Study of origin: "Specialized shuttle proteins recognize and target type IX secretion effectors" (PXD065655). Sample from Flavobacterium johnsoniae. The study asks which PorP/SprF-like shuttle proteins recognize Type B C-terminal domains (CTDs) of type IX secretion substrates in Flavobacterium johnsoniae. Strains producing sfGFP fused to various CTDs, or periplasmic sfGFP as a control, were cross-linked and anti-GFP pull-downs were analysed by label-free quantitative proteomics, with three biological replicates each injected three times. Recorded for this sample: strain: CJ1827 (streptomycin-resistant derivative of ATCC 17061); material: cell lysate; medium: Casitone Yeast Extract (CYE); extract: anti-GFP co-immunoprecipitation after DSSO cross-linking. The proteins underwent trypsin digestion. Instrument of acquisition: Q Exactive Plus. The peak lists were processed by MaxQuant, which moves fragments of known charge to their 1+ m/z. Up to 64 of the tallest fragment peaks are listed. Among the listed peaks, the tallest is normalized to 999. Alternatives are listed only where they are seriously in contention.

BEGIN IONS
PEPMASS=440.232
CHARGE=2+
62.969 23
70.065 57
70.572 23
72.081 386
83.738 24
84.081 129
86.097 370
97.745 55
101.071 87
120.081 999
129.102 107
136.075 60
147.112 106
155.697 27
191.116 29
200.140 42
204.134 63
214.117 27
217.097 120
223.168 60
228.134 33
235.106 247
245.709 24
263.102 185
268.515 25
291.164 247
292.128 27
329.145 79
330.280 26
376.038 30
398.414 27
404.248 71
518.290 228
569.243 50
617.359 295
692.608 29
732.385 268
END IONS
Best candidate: FDVNISGK, 99%
Formula: C39H62N10O13
Monoisotopic mass: 878.4498 Da
Share of listed intensity explained: 83%
Cleavages seen: 7 of 7
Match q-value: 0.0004
Residues the ladder does not order: none
Ion assignments: 72.081 is imm(V), 84.081 is imm(K-NH3), 86.097 is imm(L/I), 120.081 is imm(F), 129.102 is y1-H2O, 147.112 is y1, 200.140 is int NI-CO, 204.134 is y2, 214.117 is int VN, 228.134 is int NI, 235.106 is a2, 263.102 is b2, 291.164 is y3, 329.145 is int DVN, 404.248 is y4, 518.290 is y5, 617.359 is y6, 732.385 is y7